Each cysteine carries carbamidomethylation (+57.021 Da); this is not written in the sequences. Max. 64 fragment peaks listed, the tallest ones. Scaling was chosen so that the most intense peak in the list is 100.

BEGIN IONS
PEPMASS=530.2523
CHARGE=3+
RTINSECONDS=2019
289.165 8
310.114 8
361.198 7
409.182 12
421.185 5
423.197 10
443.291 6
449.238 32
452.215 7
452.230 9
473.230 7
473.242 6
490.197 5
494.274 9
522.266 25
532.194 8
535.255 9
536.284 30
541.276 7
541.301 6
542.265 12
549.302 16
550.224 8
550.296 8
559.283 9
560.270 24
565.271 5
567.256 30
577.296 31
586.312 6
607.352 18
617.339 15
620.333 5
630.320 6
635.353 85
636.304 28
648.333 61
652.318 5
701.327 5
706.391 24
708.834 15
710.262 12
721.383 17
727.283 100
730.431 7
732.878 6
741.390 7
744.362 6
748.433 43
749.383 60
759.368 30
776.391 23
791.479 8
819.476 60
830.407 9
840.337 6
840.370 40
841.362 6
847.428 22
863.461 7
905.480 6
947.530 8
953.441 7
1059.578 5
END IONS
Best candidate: TAGKDYLLCDYNR
Assignment confidence: 99%
PTMs: only the fixed ones; Precursor mass error: -0.0 ppm; Intensity explained: 31%
What each peak is:
289.165	y2
452.230	y3
567.256	y4
727.283	y5
840.370	y6
953.441	y7
708.834	y11++
744.362	y12++
473.230	b5
636.304	b6
749.383	b7
550.224	y4-NH3
710.262	y5-NH3
560.270	b10-H2O++

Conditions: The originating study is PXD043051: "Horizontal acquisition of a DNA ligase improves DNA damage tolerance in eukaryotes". The material is from Adineta vaga. The sample: material: whole animal soluble protein extract. The protease here was trypsin. Measured on timsTOF Pro.